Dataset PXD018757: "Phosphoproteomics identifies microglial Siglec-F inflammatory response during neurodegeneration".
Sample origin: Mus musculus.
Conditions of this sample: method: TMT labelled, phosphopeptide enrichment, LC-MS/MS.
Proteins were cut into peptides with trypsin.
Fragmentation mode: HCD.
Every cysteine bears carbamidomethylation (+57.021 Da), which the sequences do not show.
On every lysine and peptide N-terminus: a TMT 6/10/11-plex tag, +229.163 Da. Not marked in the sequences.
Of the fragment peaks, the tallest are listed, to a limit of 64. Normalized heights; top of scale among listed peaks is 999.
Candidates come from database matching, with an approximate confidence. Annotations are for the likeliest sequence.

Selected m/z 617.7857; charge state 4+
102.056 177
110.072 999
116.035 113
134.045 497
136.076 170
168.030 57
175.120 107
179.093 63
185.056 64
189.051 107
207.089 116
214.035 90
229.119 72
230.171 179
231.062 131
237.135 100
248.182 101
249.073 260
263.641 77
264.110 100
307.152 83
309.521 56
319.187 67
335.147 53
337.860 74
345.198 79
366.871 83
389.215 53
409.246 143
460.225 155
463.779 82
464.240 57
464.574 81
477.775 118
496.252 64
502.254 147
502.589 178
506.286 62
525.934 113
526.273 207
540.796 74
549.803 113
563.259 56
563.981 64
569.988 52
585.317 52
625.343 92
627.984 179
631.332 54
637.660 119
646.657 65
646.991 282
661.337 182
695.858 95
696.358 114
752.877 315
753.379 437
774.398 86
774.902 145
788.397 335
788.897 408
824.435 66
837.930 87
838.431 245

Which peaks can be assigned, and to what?
mz,ion
134.045,y1 +D
249.073,y2 +D
345.198,b1 +D
460.225,b2 +D
409.246,b3^2+ +K
477.775,b4^2+ +H
506.286,b5^2+ +G
337.860,b5^3+
549.803,b6^2+ +S
366.871,b6^3+
631.332,b7^2+ +Y
695.858,b8^2+ +E
464.240,b8^3+
752.877,b9^2+ +N
502.254,b9^3+
788.397,b10^2+ +A
525.934,b10^3+
837.930,b11^2+ +V
116.035,y1-H2O
231.062,y2-H2O
540.796,b6-H2O^2+
229.119,int LD
237.135,int VH
102.056,imm E
110.072,imm H
136.076,imm Y
230.171,whole tag
464.574,b8^3+ M+1
502.589,b9^3+ M+1
526.273,b10^3+ M+1
696.358,b8^2+ M+1
753.379,b9^2+ M+1
788.897,b10^2+ M+1

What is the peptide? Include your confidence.
#1 DDKHGSYENAVHS[Phospho]GALDD	99%

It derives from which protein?
T-complex protein 1 subunit alpha (Tcp1, P11983), residues 539 to 556.

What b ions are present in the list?
b1, b2, b3, b4, b5, b6, b7, b8, b9, b10 and b11.

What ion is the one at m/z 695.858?
For m/z 695.858, the assignment is b8^2+: the first 8 residues (DDKHGSYE), charge 2+.

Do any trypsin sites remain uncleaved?
1, located after K3.